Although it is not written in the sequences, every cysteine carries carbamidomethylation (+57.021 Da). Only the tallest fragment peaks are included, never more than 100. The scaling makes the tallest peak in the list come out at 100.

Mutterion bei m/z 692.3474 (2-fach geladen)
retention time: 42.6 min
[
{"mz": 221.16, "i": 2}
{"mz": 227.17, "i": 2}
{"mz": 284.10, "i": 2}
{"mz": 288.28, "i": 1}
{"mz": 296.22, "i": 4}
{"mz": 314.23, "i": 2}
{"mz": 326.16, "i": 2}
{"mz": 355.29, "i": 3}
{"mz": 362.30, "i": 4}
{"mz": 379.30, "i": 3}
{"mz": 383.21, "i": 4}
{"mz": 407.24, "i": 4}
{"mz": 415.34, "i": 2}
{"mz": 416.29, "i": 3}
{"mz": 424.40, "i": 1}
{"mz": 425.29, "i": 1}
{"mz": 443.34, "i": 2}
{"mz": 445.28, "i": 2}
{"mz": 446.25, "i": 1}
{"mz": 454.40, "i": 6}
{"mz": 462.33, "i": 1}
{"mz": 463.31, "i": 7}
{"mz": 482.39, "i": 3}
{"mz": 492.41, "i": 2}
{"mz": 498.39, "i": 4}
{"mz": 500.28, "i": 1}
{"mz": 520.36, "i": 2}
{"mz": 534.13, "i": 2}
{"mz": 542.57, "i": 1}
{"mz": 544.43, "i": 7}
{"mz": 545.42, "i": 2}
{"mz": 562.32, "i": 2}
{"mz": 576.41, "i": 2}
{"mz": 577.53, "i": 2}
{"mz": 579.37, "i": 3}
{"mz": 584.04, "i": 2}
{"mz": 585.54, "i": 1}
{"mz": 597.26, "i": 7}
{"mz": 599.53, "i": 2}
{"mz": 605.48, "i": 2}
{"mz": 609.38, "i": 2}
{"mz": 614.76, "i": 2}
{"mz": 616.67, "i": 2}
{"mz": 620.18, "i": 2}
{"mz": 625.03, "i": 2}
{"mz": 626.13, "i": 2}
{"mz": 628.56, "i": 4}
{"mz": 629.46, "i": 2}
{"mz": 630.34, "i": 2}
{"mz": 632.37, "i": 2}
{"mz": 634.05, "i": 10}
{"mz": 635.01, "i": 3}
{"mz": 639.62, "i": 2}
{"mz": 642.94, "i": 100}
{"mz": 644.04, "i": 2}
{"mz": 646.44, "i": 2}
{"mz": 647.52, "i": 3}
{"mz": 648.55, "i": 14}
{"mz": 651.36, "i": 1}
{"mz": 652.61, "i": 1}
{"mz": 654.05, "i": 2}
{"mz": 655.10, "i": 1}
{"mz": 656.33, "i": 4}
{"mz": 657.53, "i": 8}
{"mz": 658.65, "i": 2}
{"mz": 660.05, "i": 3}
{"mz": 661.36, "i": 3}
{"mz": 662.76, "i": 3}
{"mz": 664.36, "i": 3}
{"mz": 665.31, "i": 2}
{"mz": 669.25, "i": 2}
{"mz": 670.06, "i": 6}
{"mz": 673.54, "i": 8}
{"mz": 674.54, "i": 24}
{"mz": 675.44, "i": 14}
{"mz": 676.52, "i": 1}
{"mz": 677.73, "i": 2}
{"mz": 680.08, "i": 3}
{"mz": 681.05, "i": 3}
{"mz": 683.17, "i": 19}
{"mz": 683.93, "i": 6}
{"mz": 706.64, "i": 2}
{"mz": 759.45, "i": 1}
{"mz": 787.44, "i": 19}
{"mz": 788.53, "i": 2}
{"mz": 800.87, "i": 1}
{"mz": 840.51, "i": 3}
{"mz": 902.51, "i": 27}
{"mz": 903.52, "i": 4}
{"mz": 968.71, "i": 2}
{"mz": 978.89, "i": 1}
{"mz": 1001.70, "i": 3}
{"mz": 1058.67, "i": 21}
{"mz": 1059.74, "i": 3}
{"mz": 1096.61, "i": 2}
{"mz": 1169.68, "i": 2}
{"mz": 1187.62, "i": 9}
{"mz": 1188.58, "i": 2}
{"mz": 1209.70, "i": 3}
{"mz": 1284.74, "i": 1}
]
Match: VPEGVDNEQQIR
Probability correct: 0.99
Could also be: nothing close
Mods: none; Chemical formula: C57H94N18O22; Mass error: +0.9 ppm; Intensity explained: 56%
Matched peaks: 416.29 = y3 +QIR, 544.43 = y4 +Q, 673.54 = y5 +E, 787.44 = y6 +N, 902.51 = y7 +D, 1001.70 = y8 +V, 1058.67 = y9 +G, 1187.62 = y10 +E, 642.94 = y11(2+) +P, 326.16 = b3 +VPE, 383.21 = b4 +G, 482.39 = b5 +V, 597.26 = b6 +D, 840.51 = b8 +NE, 1209.70 = b11 +QQI, 656.33 = y5-NH3, 634.05 = y11-H2O(2+), 579.37 = b6-H2O, 355.29 = a4, 454.40 = a5, 683.17 = parent-H2O(2+), 545.42 = y4 isotope, 788.53 = y6 isotope, 903.52 = y7 isotope, 1059.74 = y9 isotope, 1188.58 = y10 isotope

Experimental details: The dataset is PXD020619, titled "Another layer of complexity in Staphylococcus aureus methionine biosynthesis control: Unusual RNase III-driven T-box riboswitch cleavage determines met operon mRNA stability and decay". Material from Staphylococcus aureus subsp. aureus str. Newman was analysed. Enzyme used for proteolysis: trypsin. How were the ions fragmented? By CID. The fragment scans are low resolution (about ±0.5 m/z).